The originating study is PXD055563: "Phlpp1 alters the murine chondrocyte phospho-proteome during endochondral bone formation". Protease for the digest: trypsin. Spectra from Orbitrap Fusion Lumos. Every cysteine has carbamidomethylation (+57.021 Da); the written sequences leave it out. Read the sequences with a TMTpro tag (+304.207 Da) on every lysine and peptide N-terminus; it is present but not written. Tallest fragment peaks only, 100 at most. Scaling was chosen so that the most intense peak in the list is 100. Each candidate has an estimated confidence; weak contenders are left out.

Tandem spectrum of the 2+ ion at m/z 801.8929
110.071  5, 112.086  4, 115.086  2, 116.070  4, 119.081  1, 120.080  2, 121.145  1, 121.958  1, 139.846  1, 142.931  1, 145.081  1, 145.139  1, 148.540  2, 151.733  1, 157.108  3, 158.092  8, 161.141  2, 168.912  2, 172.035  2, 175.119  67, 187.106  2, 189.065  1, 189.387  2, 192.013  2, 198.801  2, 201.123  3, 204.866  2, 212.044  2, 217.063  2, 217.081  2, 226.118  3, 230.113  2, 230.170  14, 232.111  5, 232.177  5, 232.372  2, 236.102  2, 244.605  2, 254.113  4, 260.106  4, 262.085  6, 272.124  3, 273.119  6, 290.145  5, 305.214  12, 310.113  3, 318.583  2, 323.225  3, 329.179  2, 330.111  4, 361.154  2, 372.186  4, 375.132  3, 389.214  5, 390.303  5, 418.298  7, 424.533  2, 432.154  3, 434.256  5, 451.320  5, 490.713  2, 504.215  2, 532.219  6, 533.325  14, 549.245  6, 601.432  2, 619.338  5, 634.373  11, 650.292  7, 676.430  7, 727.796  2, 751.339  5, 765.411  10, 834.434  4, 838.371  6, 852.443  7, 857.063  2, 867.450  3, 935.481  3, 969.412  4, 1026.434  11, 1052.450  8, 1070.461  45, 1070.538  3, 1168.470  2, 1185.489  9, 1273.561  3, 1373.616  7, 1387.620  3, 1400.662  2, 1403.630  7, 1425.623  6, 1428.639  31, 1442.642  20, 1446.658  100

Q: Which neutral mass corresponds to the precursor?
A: 1601.771 Da, calculated as (m/z − 1.00728) × 2.

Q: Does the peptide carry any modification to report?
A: No, nothing to report.

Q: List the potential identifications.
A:
#1 LDTMSTTCVDR (confidence 99%)

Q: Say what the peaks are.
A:
Imm-R-NH3	112.086
y1-H2O	157.108
y1-NH3	158.092
y1	175.119
DT internal	217.081
CV-CO internal	232.111
CV internal	260.106
TC internal	262.085
y2-NH3	273.119
y2	290.145
tag ion	305.214
TCV internal	361.154
y3-NH3	372.186
CVD internal	375.132
y3	389.214
a1	390.303
b1	418.298
y4-NH3	532.219
b2	533.325
y4	549.245
b3	634.373
y5	650.292
y6	751.339
b4	765.411
b5-H2O	834.434
y7	838.371
b5	852.443
b6-H2O	935.481
y8	969.412
y9-H2O	1052.450
y9	1070.461
y10	1185.489

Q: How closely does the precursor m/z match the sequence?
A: Calculation gives m/z 801.8930, hence an error of -0.1 ppm.

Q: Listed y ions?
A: y1, y2, y3, y4, y5, y6, y7, y8, y9 and y10.

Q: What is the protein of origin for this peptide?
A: Nuclear cap-binding protein subunit 1 (Ncbp1, Q3UYV9), residues 402 to 412.